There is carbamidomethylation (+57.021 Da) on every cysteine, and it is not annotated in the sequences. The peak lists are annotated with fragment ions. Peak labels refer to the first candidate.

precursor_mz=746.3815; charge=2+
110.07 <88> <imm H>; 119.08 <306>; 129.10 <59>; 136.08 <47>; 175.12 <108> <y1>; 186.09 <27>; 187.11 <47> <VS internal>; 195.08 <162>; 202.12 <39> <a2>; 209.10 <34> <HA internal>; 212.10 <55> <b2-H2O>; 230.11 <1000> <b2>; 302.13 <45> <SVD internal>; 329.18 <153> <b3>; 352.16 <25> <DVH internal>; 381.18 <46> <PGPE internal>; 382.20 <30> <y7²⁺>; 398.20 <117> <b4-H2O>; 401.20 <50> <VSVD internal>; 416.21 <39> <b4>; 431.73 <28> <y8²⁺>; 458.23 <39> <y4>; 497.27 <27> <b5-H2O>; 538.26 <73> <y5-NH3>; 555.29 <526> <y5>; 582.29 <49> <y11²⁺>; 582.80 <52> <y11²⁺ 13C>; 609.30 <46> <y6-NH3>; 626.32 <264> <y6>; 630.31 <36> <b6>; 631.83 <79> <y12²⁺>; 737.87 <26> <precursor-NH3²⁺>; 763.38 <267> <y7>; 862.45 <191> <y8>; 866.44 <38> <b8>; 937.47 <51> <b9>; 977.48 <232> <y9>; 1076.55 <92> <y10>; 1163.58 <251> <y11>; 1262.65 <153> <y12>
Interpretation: TQVSVDVHAPGPER (confidence 99%)
Modifications: none; Intensity explained: 88%; Bonds covered: 10 of 13; Measured neutral mass: 1490.748 Da; Residues whose order the peaks leave open: T1-Q2, G11-E13

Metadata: Enzyme used for proteolysis: trypsin. Instrument used: Q Exactive. Fragmentation used: HCD.